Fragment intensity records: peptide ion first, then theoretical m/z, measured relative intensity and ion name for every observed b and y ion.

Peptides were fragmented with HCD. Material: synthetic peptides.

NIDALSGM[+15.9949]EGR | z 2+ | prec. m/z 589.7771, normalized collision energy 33
  175.119: 3% "y(1)"
  228.134: 51% "b(2)"
  232.140: 10% "y(2)"
  343.161: 34% "b(3)"
  361.183: 5% "y(3)"
  383.182: 3% "y(7)^2"
  414.198: 23% "b(4)"
  508.218: 2% "y(4)"
  527.282: 2% "b(5)"
  565.240: 25% "y(5)"
  614.314: 1% "b(6)"
  652.272: 72% "y(6)"
  765.356: 36% "y(7)"
  818.371: 2% "b(8)"
  836.393: 30% "y(8)"
  951.420: 100% "y(9)"
  1064.504: 1% "y(10)"

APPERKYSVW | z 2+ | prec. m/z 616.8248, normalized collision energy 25
  169.097: 41% "b(2)"
  205.097: 24% "y(1)"
  304.166: 8% "y(2)"
  465.246: 4% "b(8)^2"
  514.780: 74% "b(9)^2"
  532.780: 16% "y(8)^2"
  581.306: 95% "y(9)^2"
  679.389: 5% "b(6)"
  838.457: 4% "y(6)"
  842.452: 16% "b(7)"
  929.484: 9% "b(8)"
  1028.552: 17% "b(9)"
  1064.552: 100% "y(8)"

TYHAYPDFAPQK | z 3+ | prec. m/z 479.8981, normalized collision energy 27
  147.113: 7% "y(1)"
  186.616: 6% "y(3)^2"
  222.134: 4% "y(4)^2"
  265.118: 1% "b(2)"
  275.171: 4% "y(2)"
  295.668: 6% "y(5)^2"
  318.642: 3% "b(5)^2"
  367.169: 7% "b(6)^2"
  372.224: 100% "y(3)"
  401.708: 44% "y(7)^2"
  402.177: 11% "b(3)"
  424.682: 12% "b(7)^2"
  443.261: 33% "y(4)"
  473.214: 29% "b(4)"
  498.217: 9% "b(8)^2"
  533.735: 4% "b(9)^2"
  587.288: 2% "y(10)^2"
  590.330: 38% "y(5)"
  636.278: 58% "b(5)"
  668.820: 1% "y(11)^2"
  705.357: 26% "y(6)"
  802.409: 12% "y(7)"
  848.357: 31% "b(7)"
  995.426: 14% "b(8)"
  1066.463: 2% "b(9)"

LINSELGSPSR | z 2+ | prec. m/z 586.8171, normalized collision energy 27
  175.119: 2% "y(1)"
  227.175: 39% "b(2)"
  262.151: 1% "y(2)"
  308.674: 1% "y(6)^2"
  341.218: 15% "b(3)"
  359.204: 17% "y(3)"
  416.712: 1% "y(8)^2"
  428.250: 5% "b(4)"
  446.236: 12% "y(4)"
  473.733: 6% "y(9)^2"
  503.257: 61% "y(5)"
  530.275: 4% "y(10)^2"
  557.293: 11% "b(5)"
  616.341: 52% "y(6)"
  670.377: 3% "b(6)"
  727.398: 2% "b(7)"
  745.384: 20% "y(7)"
  832.416: 30% "y(8)"
  946.459: 100% "y(9)"
  1059.543: 4% "y(10)"

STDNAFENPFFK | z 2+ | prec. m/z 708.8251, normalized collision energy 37
  147.113: 16% "y(1)"
  189.087: 20% "b(2)"
  294.181: 49% "y(2)"
  304.114: 6% "b(3)"
  418.157: 6% "b(4)"
  441.250: 14% "y(3)"
  489.194: 13% "b(5)"
  538.302: 100% "y(4)"
  652.345: 23% "y(5)"
  781.388: 24% "y(6)"
  928.456: 28% "y(7)"
  999.493: 11% "y(8)"
  1113.536: 5% "y(9)"
  1228.563: 5% "y(10)"

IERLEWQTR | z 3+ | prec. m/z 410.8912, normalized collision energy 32
  175.119: 15% "y(1)"
  200.121: 1% "b(3)^2"
  243.134: 3% "b(2)"
  276.167: 16% "y(2)"
  295.656: 1% "y(4)^2"
  321.184: 1% "b(5)^2"
  399.235: 11% "b(3)"
  404.225: 23% "y(3)"
  414.224: 1% "b(6)^2"
  478.253: 1% "b(7)^2"
  494.770: 27% "y(7)^2"
  512.319: 3% "b(4)"
  528.777: 1% "b(8)^2"
  559.291: 100% "y(8)^2"
  590.305: 20% "y(4)"
  641.362: 17% "b(5)"
  719.347: 5% "y(5)"
  827.441: 1% "b(6)"
  832.431: 7% "y(6)"

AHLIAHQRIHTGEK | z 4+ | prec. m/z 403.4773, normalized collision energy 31
  147.113: 23% "y(1)"
  209.103: 100% "b(2)"
  276.155: 3% "y(2)"
  322.187: 31% "b(3)"
  333.177: 14% "y(3)"
  369.200: 11% "y(9)^3"
  386.217: 20% "b(7)^2"
  392.879: 12% "y(10)^3"
  393.228: 9% "b(10)^3"
  420.738: 8% "y(7)^2"
  430.574: 17% "y(11)^3"
  434.225: 28% "y(4)"
  435.271: 18% "b(4)"
  464.267: 7% "b(8)^2"
  468.269: 18% "y(12)^3"
  484.767: 30% "y(8)^2"
  488.932: 3% "b(13)^3"
  506.309: 10% "b(5)"
  513.955: 11% "y(13)^3"
  553.297: 26% "y(9)^2"
  571.283: 7% "y(5)"
  588.815: 66% "y(10)^2"
  643.367: 2% "b(6)"
  645.357: 26% "y(11)^2"
  684.367: 2% "y(6)"
  701.899: 4% "y(12)^2"
  840.469: 4% "y(7)"
  968.527: 4% "y(8)"

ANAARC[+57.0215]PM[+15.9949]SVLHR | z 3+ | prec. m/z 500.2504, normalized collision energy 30
  175.119: 47% "y(1)"
  186.087: 43% "b(2)"
  257.124: 17% "b(3)"
  312.178: 12% "y(2)"
  425.262: 39% "y(3)"
  428.229: 18% "y(7)^2"
  524.330: 14% "y(4)"
  586.295: 29% "y(9)^2"
  611.362: 37% "y(5)"
  621.813: 59% "y(10)^2"
  644.293: 15% "b(6)"
  657.332: 100% "y(11)^2"
  714.353: 24% "y(12)^2"
  855.451: 10% "y(7)"